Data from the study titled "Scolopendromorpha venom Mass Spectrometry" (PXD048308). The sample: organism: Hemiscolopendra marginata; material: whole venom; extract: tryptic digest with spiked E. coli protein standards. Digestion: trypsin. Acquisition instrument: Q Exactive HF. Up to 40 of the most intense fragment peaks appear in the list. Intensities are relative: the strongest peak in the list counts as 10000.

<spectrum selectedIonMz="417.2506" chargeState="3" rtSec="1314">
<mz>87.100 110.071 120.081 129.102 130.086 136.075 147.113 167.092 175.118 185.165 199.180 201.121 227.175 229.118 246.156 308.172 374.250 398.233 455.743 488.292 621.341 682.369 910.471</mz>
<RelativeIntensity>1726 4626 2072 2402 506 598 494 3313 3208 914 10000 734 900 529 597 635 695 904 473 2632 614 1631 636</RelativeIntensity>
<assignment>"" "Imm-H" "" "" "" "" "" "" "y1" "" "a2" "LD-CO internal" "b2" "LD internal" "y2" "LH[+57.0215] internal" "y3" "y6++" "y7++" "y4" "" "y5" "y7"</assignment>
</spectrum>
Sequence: LILDLH[+57.0215]NKAR
Probability correct: 0.90
Other possibilities: n/a
Modified residues: carbamidomethylation on H6; Precursor mass error: -0.2 ppm; Intensity explained: 69%; Cleavages seen: 8 of 9; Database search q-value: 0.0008; Order not shown by the fragments: none